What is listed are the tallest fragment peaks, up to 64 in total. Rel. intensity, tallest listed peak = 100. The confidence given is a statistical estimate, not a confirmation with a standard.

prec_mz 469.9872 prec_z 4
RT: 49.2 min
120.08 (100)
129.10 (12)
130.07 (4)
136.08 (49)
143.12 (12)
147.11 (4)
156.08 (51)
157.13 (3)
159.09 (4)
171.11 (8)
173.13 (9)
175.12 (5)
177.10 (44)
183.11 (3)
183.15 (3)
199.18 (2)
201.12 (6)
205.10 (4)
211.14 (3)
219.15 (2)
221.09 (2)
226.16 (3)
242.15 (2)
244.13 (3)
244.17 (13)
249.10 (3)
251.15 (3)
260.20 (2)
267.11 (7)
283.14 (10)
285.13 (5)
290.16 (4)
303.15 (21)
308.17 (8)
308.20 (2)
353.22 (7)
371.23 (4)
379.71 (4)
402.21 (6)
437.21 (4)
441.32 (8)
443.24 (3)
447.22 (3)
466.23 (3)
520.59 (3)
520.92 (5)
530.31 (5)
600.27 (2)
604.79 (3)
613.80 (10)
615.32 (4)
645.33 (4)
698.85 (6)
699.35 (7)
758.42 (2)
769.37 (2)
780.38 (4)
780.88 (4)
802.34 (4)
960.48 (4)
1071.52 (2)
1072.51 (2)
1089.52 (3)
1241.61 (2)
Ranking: {"LGFYGLHESDLDKVFH": "high"}
Modifications: none
Chemical formula: C88H125N21O25
Calculated mass: 1875.9155 Da
Mass error: +2.2 ppm
Matched intensity: 74%
Cleavages seen: 13 of 15
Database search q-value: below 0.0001
From protein: 2-oxoglutarate dehydrogenase complex component E1 (Ogdh, Q60597)
Protein positions: 172-187
Protein's organism: Mus musculus
Precursor neutral mass: 1875.920 Da
Order taken from the database: L1-G2, S9-D10
Assigned peaks: 156.08 = y1, 303.15 = y2, 402.21 = y3, 530.31 = y4, 645.33 = y5, 758.42 = y6, 379.71 = y6 2+, 960.48 = y8, 1089.52 = y9, 613.80 = y10 2+, 447.22 = y11 3+, 698.85 = y12 2+, 466.23 = y12 3+, 780.38 = y13 2+, 520.59 = y13 3+, 171.11 = b2, 285.13 = y2-H2O, 1071.52 = y9-H2O, 1072.51 = y9-NH3, 604.79 = y10-H2O 2+, 143.12 = a2, 177.10 = internal GF-CO, 205.10 = internal GF, 221.09 = internal YG, 244.13 = internal DK, 249.10 = internal HE-H2O, 251.15 = internal LH, 267.11 = internal HE, 308.17 = internal GLH, 437.21 = internal GLHE, 120.08 = imm F, 136.08 = imm Y, 520.92 = y13 3+ iso1, 780.88 = y13 2+ iso1

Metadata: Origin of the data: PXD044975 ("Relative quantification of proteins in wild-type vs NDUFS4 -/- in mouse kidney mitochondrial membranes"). The sample was taken from Mus musculus. The study examines how loss of complex I subunit NDUFS4, in a mouse model of Leigh syndrome, affects complex I structure, assembly and function. This dataset gives label-free relative quantification of proteins in kidney mitochondrial membranes from wild-type and ndufs4 knockout littermates, with repeated injections of one sample per genotype. Sample details: material: kidney mitochondrial membranes; genotype: wild type; health: healthy; time: age 4-5 weeks. Protease used: trypsin. The mass spectrometer used was Q Exactive HF, with HCD as the fragmentation method.